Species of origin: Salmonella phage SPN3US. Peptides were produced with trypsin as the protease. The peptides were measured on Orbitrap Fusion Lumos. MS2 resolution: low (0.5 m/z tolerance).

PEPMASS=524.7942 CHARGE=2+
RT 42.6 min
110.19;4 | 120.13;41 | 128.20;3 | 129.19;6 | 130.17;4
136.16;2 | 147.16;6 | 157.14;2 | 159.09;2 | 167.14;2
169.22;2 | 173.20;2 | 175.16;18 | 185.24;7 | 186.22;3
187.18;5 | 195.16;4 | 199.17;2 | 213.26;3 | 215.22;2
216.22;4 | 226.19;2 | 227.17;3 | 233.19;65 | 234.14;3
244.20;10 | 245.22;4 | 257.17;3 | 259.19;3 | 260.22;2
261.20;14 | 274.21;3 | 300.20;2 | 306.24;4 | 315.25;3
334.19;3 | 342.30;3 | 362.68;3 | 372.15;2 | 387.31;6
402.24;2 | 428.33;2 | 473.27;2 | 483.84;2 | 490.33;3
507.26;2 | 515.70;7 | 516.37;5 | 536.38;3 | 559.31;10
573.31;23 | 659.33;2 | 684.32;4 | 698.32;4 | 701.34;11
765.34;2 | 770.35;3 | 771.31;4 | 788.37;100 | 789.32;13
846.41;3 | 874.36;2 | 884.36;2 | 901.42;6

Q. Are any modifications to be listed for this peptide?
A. No modification to report.

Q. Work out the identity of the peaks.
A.
m/z 157.14: y1-18
m/z 175.16: y1
m/z 233.19: a2
m/z 244.20: b2-17
m/z 257.17: y2-17
m/z 261.20: b2
m/z 274.21: y2
m/z 387.31: y3
m/z 573.31: y5
m/z 701.34: y6
m/z 770.35: y7-18
m/z 788.37: y7
m/z 789.32: y7 iso1
m/z 901.42: y8

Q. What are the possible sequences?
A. FISQGELVR (99%)

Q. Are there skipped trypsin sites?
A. No, none.

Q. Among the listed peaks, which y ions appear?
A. y1, y2, y3, y5, y6, y7 and y8.

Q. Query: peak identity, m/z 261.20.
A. What appears at m/z 261.20 is b2, namely the first 2 residues (FI), charge 1+.